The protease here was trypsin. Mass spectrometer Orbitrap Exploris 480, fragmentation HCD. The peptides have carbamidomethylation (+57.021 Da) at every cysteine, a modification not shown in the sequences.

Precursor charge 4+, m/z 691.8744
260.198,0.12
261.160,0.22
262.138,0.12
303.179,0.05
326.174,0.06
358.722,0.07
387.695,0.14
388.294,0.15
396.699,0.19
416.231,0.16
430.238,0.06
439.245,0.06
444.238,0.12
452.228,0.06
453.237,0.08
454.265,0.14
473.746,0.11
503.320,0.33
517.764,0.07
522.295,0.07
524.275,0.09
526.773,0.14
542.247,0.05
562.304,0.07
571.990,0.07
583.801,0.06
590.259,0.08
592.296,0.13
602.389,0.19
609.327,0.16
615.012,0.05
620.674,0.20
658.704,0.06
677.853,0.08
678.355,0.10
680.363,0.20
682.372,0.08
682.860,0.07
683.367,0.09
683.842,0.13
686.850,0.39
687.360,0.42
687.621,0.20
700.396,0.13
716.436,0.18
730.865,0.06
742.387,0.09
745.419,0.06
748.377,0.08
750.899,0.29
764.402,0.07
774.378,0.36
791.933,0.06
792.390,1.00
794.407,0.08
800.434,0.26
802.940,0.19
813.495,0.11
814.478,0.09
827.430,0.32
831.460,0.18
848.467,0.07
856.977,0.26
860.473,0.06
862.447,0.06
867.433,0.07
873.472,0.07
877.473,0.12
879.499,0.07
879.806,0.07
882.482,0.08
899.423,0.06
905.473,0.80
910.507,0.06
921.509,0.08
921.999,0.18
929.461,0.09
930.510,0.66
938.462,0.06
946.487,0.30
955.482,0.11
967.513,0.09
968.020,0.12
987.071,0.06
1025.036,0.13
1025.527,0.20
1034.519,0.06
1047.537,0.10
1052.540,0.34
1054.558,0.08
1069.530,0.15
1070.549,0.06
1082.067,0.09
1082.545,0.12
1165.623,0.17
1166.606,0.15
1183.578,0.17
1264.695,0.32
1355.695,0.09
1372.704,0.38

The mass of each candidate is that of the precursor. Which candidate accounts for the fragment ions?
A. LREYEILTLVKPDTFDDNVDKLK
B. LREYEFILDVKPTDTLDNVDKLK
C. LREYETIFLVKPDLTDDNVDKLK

C. b and y ions matched to peaks: 15 for A, 14 for B and 35 for C.

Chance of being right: 0.99
Annotated peaks:
| m/z | ion |
|---|---|
| 792.390 | b6 |
| 905.473 | b7 |
| 930.510 | y16^2 |
| 687.360 | precursor-H2O^4 |
| 686.850 | y12^2 |
| 1372.704 | y12 |
| 774.378 | b6-H2O |
| 1052.540 | b8 |
| 503.320 | y4 |
| 1264.695 | b10 |
| 946.487 | y8 |
| 750.899 | y13^2 |
| 800.434 | y14^2 |
| 856.977 | y15^2 |
| 261.160 | internal-IF |
| 687.621 | precursor-NH3^4 |
| 620.674 | y16^3 |
| 802.940 | b13^2 |
| 396.699 | b6^2 |
| 602.389 | y5 |
| 831.460 | y7 |
| 716.436 | y6 |
| 921.999 | y16-NH3^2 |
| 1165.623 | b9 |
| 416.231 | y7^2 |
| 388.294 | y3 |
| 387.695 | b6-H2O^2 |
| 454.265 | internal-KPDL |
| 526.773 | b8^2 |
| 1025.036 | b17^2 |
| 444.238 | b7-H2O^2 |
| 260.198 | y2 |
| 968.020 | b16^2 13C |
| 473.746 | y8^2 |
| 1047.537 | y9 |
| 678.355 | y12-H2O^2 13C |
| 524.275 | y9^2 |
| 1355.695 | y12-NH3 |
| 742.387 | y13-NH3^2 |
| 967.513 | b16^2 |
| 929.461 | y8-NH3 |
| 1082.067 | b18^2 |
| 677.853 | y12-H2O^2 |
| 453.237 | b7^2 |
| 921.509 | y16-H2O^2 |
| 358.722 | y6^2 |
| 873.472 | b22^3 |
| 517.764 | b8-H2O^2 |
| 848.467 | y15-NH3^2 |
| 562.304 | b4 |
| 1034.519 | b8-H2O |
| 745.419 | b12^2 |
| 326.174 | internal-PDL |
| 791.933 | y14-NH3^2 |
| 987.071 | y17^2 |
| 542.247 | internal-PDLTD |
Probable co-eluting peptide: SLNNQFASFIDK/2 at m/z 692.35, with y2 262.138, y4 522.295, y5 609.327, y6 680.363, y7 827.430, y9 1069.530, y10 1183.578